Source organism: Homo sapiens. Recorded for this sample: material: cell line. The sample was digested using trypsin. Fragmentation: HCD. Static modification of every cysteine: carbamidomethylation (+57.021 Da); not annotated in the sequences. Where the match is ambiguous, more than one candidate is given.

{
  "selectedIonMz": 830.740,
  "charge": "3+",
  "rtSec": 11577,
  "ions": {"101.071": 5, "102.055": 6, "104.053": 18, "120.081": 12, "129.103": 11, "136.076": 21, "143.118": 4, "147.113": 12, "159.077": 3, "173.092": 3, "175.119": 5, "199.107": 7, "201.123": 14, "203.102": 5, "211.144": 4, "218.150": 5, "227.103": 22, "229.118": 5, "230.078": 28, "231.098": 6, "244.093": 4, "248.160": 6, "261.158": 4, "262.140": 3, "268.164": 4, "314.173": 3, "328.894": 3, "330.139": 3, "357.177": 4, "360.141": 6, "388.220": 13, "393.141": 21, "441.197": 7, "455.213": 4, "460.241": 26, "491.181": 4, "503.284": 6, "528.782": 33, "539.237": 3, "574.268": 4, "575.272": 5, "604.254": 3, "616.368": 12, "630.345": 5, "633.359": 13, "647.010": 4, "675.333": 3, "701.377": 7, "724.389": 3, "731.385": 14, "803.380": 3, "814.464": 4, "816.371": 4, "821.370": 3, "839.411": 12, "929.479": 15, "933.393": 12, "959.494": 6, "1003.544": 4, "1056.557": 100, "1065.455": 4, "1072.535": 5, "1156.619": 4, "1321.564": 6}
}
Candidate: TEEMLSNQMLSGIPEVDLGIDAK
Confidence: 99%
Modifications: none | Formula: C105H176N26O39S2 | Matched intensity: 56% | Bonds covered: 13 of 22 | From protein: Splicing factor C9orf78 (C9orf78, Q9NZ63) | Location: 161-183 | Taxon: Homo sapiens | Measured neutral mass: 2489.198 Da | Residues whose order the peaks leave open: T1-E2, S6-Q8, M9-G12, E15-V16, G19-D21
Fragment assignments: 101.071 Q immonium, 102.055 E immonium, 104.053 M immonium, 129.103 y_1-H2O+, 147.113 y_1+, 199.107 int(PE-CO), 201.123 y_2-NH3+, 203.102 a_2+, 211.144 int(IP), 218.150 y_2+, 227.103 int(PE), 229.118 int(EV), 231.098 b_2+, 268.164 int(GIP), 330.139 int(SNQ), 357.177 int(GIDA), 360.141 b_3+, 441.197 int(PEVD), 491.181 b_4+, 503.284 y_5+, 528.782 y_10++, 604.254 b_5+, 616.368 y_6+, 731.385 y_7+, 933.393 b_8+, 959.494 y_9+, 1056.557 y_10+, 1321.564 b_12+